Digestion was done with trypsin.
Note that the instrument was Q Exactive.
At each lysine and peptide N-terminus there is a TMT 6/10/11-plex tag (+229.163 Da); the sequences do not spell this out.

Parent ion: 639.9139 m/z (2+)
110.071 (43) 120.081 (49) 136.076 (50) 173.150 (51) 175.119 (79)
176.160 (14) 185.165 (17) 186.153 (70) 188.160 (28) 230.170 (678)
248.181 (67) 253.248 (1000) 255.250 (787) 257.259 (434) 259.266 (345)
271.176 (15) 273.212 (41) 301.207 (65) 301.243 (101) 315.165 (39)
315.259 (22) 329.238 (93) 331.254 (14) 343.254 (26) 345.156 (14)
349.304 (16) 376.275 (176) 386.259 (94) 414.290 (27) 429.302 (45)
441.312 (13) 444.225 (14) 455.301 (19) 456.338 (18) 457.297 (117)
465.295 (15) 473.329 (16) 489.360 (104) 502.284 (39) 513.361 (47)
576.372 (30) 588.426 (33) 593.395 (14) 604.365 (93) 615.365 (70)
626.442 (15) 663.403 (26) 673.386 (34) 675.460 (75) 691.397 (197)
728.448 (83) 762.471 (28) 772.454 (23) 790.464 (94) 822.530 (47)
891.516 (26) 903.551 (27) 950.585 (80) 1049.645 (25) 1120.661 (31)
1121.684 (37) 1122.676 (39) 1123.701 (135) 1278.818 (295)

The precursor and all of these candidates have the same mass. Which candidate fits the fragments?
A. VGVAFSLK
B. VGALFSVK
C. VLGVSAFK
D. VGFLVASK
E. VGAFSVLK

Choice E (VGAFSVLK).

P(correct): 99%
Annotated peaks: imm(F) = 120.081, whole tag = 230.170, a1 = 301.243, b1 = 329.238, y1 = 376.275, b2 = 386.259, a3 = 429.302, b3 = 457.297, y2 = 489.360, a4 = 576.372, y3 = 588.426, b4 = 604.365, a5 = 663.403, b5-H2O = 673.386, y4 = 675.460, b5 = 691.397, a6 = 762.471, b6-H2O = 772.454, b6 = 790.464, y5 = 822.530, b7 = 903.551, y7 = 950.585, precursor = 1278.818